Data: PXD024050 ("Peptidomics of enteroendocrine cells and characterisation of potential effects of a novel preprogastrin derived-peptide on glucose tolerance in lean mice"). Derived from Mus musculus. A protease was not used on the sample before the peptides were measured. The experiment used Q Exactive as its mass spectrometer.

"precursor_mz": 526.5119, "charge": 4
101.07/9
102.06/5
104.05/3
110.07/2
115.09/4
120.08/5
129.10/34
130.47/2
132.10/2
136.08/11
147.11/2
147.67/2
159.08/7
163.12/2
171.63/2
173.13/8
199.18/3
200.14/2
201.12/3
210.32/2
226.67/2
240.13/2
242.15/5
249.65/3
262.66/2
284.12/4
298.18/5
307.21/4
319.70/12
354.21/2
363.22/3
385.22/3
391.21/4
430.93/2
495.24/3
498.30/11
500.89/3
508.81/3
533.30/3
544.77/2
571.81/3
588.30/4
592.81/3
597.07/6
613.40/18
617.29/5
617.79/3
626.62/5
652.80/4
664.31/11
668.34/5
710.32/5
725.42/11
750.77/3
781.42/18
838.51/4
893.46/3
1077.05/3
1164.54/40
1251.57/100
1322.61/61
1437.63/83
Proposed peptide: LLRDPADASGTRWASSRED
Reliability: fairly confident
Formula: C87H139N29O32; Precursor mass error: +2.1 ppm; Explained intensity: 62%; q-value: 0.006; Protein's organism: Mus musculus
Interpreted peaks: 1164.54 y10; 1251.57 y11 +S; 1322.61 y12 +A; 1437.63 y13 +D; 498.30 b4; 249.65 b4 2+; 298.18 b5 2+ +P; 781.42 b7 +AD; 391.21 b7 2+; 617.29 y11-H2O 2+; 617.79 y11-NH3 2+; 652.80 y12-H2O 2+; 710.32 y13-H2O 2+; 199.18 a2; 159.08 int. AS; 284.12 int. DPA; 385.22 int. LRD; 102.06 imm E